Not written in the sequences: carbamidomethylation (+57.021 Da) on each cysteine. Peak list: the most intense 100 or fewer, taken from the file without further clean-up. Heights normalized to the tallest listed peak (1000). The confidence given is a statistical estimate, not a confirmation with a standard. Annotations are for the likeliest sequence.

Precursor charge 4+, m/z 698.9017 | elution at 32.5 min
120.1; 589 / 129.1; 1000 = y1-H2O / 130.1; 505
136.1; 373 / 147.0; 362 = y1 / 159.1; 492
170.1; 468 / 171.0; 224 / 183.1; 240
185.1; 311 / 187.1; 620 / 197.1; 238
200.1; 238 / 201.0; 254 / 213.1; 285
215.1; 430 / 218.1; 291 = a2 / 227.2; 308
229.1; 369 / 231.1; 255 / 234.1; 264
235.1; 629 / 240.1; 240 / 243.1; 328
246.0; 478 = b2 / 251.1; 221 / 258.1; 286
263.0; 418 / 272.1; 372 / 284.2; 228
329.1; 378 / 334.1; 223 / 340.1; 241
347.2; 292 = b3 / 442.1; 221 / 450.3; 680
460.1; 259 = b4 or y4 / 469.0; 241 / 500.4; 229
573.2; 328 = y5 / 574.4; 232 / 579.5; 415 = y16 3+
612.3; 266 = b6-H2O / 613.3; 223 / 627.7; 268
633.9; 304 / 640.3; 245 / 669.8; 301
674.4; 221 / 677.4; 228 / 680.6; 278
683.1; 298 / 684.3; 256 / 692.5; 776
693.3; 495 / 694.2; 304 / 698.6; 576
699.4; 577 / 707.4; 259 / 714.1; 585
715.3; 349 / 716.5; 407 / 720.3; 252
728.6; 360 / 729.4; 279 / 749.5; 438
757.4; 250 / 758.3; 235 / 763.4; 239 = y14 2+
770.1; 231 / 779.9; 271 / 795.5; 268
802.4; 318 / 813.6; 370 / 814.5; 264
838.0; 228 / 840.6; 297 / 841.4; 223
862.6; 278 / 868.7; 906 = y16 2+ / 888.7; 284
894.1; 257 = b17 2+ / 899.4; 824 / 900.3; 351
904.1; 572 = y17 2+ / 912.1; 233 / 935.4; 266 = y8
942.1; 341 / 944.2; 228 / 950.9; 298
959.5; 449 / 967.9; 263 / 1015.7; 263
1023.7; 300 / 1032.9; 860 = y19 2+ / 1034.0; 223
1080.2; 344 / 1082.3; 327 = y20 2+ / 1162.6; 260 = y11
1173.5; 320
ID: NMTLGLVEQAPLLHLGVAPQHLSLLK (confidence 99%)
Theoretical neutral mass: 2791.5782 Da
Mass error: -0.2 ppm
Intensity explained: 21%
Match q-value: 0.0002
Protein: Cathelicidin-like antimicrobial protein, isoform A (Camp, Q8MRA9)
Precursor neutral mass: 2791.578 Da
Residues whose order the peaks leave open: N1-M2, L4-L6, E8-Q9, P11-L12, L13-L15, G16-V17, P19-H21, L22-L25

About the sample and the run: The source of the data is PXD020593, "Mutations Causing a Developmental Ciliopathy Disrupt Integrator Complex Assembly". Species listed for the study: Drosophila melanogaster and Homo sapiens. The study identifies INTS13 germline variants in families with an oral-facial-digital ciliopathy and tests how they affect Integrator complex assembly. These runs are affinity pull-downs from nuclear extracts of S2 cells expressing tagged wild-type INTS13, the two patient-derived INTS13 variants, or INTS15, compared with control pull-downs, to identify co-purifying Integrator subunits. The sample: strain: S2. The proteins were cleaved with trypsin. Measurements were performed with Orbitrap Fusion as the instrument. Fragments were measured at unit resolution, so match them within 0.5 m/z.